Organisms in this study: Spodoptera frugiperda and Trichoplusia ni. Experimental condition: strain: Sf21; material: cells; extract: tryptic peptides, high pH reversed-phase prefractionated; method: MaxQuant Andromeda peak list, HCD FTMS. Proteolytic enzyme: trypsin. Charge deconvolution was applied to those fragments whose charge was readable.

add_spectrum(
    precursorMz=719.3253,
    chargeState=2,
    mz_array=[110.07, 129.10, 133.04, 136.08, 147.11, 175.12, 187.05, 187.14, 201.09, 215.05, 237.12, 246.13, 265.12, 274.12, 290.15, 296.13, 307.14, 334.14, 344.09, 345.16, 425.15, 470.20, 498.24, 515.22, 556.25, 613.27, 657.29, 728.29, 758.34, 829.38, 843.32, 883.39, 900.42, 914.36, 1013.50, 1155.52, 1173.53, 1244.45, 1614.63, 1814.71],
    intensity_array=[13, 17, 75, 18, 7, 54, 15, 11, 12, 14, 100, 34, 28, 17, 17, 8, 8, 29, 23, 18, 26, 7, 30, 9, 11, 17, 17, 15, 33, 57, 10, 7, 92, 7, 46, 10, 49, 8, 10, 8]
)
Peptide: TYC(cam)LAATTHEDR
Confidence in the match: very strong, 99%
Modified residues: carbamidomethylation on C3
Elemental formula: C59H92N18O22S
Bond coverage: 9 of 11
Residues whose order the peaks leave open: T1-Y2, H9-E10
Peak assignments: {"imm(H)": 110.07, "imm(C(cam))": 133.04, "imm(Y)": 136.08, "y1": 175.12, "a2": 237.12, "C(cam)L-CO internal": 246.13, "b2": 265.12, "C(cam)L internal": 274.12, "y2": 290.15, "C(cam)LA internal": 345.16, "b3": 425.15, "y4": 556.25, "y5": 657.29, "y6": 758.34, "y7": 829.38, "y8-NH3": 883.39, "y8": 900.42, "y9": 1013.50, "y10-H2O": 1155.52, "y10": 1173.53}